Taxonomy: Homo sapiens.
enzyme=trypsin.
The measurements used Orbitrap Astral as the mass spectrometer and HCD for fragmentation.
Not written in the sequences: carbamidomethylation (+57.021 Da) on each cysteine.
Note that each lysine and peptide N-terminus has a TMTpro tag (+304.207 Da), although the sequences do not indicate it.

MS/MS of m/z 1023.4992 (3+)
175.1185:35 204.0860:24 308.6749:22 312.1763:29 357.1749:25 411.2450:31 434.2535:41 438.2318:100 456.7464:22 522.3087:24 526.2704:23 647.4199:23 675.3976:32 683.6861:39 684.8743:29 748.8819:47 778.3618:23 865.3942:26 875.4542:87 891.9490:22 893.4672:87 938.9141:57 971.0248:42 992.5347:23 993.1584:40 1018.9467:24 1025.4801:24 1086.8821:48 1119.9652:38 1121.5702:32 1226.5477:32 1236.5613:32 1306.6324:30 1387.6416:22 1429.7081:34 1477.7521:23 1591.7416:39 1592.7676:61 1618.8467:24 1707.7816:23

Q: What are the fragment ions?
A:
- y1, 175.1185
- y2, 312.1763
- internal VEQ, 357.1749
- y3, 411.2450
- b1, 434.2535
- y4, 526.2704
- b3, 675.3976
- b5-H2O, 875.4542
- b5, 893.4672
- b6, 992.5347
- b7, 1121.5702
- b10, 1477.7521
- y13, 1591.7416

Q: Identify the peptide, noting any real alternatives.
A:
#1 EIQMSVEQIDPSTEYNNFIDVHR (99%)

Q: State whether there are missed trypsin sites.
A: None were missed.